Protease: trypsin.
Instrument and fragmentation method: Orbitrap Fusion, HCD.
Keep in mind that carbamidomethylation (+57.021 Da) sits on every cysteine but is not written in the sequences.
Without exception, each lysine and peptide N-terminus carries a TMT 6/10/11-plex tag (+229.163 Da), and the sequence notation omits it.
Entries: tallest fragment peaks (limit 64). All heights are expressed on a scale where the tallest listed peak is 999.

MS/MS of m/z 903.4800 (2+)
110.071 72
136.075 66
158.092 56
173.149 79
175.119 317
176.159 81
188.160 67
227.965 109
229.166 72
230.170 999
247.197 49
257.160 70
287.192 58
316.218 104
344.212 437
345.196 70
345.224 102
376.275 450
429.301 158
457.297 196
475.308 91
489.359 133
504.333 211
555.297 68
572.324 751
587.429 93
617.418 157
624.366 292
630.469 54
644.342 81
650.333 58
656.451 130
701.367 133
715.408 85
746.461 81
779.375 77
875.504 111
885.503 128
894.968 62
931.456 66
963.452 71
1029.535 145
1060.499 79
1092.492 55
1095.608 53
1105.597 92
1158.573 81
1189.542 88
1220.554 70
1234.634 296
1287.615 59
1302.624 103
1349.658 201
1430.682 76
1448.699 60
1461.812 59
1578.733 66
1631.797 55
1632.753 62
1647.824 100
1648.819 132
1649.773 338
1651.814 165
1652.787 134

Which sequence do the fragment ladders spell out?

For precursor m/z 903.4800 and charge 2+: neutral mass 1804.945 Da.

The y series is read from the C-terminus and starts from water plus a proton (19.018):
y1 376.275: +357.257 = K(+229.16)
y2 504.333: +128.058 = Q
y3 617.418: +113.085 = L/I
y4 746.461: +129.043 = E
y5 875.504: +129.043 = E
y7 1105.597: +230.093 = a gap (could be E + T, or M + V, in either order)
y8 1234.634: +129.037 = E
y9 1349.658: +115.024 = D
Remainder from the last y ion to MH+: 456.29 = a gap (could be A + R, or L/I + N, or Q + V, after taking off the terminal +229.16, in either order)

The b ions, taken from the N-terminus, build up from a proton (1.007):
b1 344.212: +343.205 = N with the terminal +229.16
b2 457.297: +113.085 = L/I
b3 572.324: +115.027 = D
b4 701.367: +129.043 = E
b6 931.456: +230.089 = a gap (could be E + T, or M + V, in either order)
b7 1060.499: +129.043 = E
b8 1189.542: +129.043 = E
b9 1302.624: +113.082 = L/I
b10 1430.682: +128.058 = Q
From the final b ion to the full peptide (MH+, water subtracted): 357.26 = K(+229.16)

That gives NLDE<gap 230.089>EELQK; these steps do not settle the rest. L is written for L/I.

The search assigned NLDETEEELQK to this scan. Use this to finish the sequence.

230.089: TE, 230.090 by calculation
Its calculated mass is 1804.946 Da, and the precursor gives 1804.945.

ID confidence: 99%
Peak assignments:
230.170 cleaved tag
316.218 a1
344.212 b1
376.275 y1
429.301 a2
457.297 b2
504.333 y2
555.297 b3-NH3
572.324 b3
617.418 y3
701.367 b4
746.461 y4
875.504 y5
894.968 prec-NH3^2+
931.456 b6
1060.499 b7
1105.597 y7
1189.542 b8
1234.634 y8
1302.624 b9
1349.658 y9
1430.682 b10